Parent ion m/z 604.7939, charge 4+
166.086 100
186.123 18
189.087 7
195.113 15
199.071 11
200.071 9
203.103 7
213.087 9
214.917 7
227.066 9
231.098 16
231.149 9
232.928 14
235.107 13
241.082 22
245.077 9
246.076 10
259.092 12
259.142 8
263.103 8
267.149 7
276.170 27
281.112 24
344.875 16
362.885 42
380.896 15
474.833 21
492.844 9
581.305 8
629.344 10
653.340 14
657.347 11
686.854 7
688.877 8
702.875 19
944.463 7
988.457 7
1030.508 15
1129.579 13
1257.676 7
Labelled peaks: y1 +F at 166.086, y2 +D at 281.112, b2 +FK at 276.170, b4++ +GK at 231.149, b10++ at 653.340, b11++ +V at 702.875, y2-H2O at 263.103, b2-NH3 at 259.142
Potential peptides:
* FKGKWERPFEVKDTEEEDF (90%)
Monoisotopic mass: 2415.1383 Da
Explained intensity: 35%
Bonds covered: 6 of 18
Protein: Alpha-1-antitrypsin (SERPINA1, P01009)
Residues: 214-232
Order not shown by the fragments: F1-K2, G3-K4, W5-E10, K12-E17

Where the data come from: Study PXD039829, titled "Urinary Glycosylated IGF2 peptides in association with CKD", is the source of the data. Material from Homo sapiens was analysed. Conditions of this sample: material: urine; method: CE-MS/MS, Orbitrap Velos, positive mode, HCD. No protease was added before measurement.